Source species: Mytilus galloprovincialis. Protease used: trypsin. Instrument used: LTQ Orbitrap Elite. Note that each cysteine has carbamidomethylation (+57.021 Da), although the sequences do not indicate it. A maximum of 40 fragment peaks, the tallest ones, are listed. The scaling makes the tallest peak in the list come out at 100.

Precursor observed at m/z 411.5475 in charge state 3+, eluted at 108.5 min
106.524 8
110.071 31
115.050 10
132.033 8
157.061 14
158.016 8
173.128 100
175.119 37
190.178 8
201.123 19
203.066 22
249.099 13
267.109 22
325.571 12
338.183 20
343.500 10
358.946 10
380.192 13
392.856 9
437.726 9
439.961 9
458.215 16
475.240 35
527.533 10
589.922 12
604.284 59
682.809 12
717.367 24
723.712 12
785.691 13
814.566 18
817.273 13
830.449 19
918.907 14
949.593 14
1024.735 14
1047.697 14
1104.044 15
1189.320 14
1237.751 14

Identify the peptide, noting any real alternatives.
#1 SLSDLIEHYR, 0.99

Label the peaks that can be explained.
immonium H at 110.07, a2 at 173.13, y1 at 175.12, b2 at 201.12, int(SD) at 203.07, int(EH-H2O) at 249.10, int(EH) at 267.11, y2 at 338.18, int(IEH) at 380.19, y3-NH3 at 458.22, y3 at 475.24, y4 at 604.28, y5 at 717.37, y6 at 830.45